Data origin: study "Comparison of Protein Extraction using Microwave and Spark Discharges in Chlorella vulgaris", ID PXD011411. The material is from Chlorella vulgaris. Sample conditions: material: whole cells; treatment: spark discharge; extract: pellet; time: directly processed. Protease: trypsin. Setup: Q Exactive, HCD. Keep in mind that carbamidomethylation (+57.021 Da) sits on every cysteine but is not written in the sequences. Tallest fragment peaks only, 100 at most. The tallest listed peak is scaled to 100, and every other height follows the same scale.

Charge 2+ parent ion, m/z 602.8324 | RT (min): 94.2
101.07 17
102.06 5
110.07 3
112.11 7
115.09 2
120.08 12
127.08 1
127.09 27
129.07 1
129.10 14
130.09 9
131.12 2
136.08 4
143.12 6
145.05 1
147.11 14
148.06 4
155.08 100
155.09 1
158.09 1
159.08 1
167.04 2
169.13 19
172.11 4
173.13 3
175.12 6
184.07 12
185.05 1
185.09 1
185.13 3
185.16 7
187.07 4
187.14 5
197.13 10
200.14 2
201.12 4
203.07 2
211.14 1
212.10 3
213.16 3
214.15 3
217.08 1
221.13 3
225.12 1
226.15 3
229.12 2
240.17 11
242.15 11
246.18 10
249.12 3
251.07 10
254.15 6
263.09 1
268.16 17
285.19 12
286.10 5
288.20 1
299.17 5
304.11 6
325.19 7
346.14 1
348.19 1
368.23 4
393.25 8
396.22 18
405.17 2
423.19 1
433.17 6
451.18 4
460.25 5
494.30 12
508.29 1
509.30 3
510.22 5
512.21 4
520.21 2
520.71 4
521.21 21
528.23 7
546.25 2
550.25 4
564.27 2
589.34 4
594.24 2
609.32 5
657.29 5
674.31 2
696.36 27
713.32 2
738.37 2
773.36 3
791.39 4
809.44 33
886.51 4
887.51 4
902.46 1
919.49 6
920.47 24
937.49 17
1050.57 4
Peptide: (+26)-AGIQLSDTFVK (confidence 90%)
PTMs: an acetaldehyde adduct on the N-terminus
Precursor mass error: +0.3 ppm
Intensity explained: 63%
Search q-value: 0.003
Protein: Glyceraldehyde-3-phosphate dehydrogenase (D9Q98_008926, A0A9D4YTN3)
Protein's organism: Chlorella vulgaris
Residues whose order the peaks leave open: A1-G2
Fragment ions: 101.07 (Q immonium); 120.08 (F immonium); 127.09 (a2); 129.10 (y1-H2O); 130.09 (y1-NH3); 147.11 (y1); 155.08 (b2); 173.13 (internal LS-CO); 185.05 (internal SD-H2O); 201.12 (internal LS); 203.07 (internal SD); 214.15 (internal IQ-CO); 217.08 (internal DT); 221.13 (internal TF-CO); 240.17 (a3); 242.15 (internal IQ); 246.18 (y2); 249.12 (internal TF); 268.16 (b3); 286.10 (internal SDT-H2O); 299.17 (internal GIQ); 304.11 (internal SDT); 348.19 (internal TFV); 368.23 (a4); 393.25 (y3); 396.22 (b4); 451.18 (internal SDTF); 460.25 (y8-H2O^2+); 494.30 (y4); 509.30 (b5); 609.32 (y5); 696.36 (y6); 809.44 (y7); 919.49 (y8-H2O); 920.47 (y8-NH3); 937.49 (y8); 1050.57 (y9)